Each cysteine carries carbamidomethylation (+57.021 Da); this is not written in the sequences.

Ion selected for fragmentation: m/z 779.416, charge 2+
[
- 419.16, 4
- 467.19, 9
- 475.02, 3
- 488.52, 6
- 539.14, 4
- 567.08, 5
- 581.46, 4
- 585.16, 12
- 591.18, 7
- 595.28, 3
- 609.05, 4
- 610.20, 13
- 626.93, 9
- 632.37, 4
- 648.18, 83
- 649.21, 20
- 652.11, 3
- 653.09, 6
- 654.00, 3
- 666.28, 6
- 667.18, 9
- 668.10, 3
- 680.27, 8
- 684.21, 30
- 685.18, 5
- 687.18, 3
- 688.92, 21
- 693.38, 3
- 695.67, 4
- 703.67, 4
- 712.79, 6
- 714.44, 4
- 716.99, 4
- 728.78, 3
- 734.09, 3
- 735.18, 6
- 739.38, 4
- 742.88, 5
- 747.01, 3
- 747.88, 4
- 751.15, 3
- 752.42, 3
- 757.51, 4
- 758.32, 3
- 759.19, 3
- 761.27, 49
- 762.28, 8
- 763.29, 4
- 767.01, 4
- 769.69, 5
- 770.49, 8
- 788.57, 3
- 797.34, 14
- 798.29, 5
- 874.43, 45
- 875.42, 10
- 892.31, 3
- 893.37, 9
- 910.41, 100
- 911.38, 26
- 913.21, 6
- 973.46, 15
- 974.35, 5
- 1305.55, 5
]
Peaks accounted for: y5 at 591.18, y6 +G at 648.18, y7 +L at 761.27, y8 +L at 874.43, y9 +V at 973.46, b6 at 585.16, b7 +V at 684.21, b8 +L at 797.34, b9 +L at 910.41, b13 at 1305.55, b6-H2O at 567.08, b7-H2O at 666.28, b7-NH3 at 667.18, b9-H2O at 892.31, b9-NH3 at 893.37, prec-H2O++ at 770.49, y6 iso1 at 649.21, b7-NH3 iso1 at 668.10, b7 iso1 at 685.18, y7 iso1 at 762.28, b8 iso1 at 798.29, y8 iso1 at 875.42, b9 iso1 at 911.38, y9 iso1 at 974.35
Top hit: GQNADVVLLGPQIAY
ID confidence: probable
Explained intensity: 71% | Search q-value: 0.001 | From protein: PTS system N,N'-diacetylchitobiose-specific EIIB component (chbB, P69830) | Peptide ends: one end was not made by the enzyme | Order not fixed by the main ion series: G1-V6, P11-I13, A14-Y15

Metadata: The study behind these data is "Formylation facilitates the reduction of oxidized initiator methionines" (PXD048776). The sample was prepared from Escherichia coli. Enzyme used for proteolysis: trypsin. Fragmentation technique: CID. The fragment scans are low resolution (about ±0.5 m/z).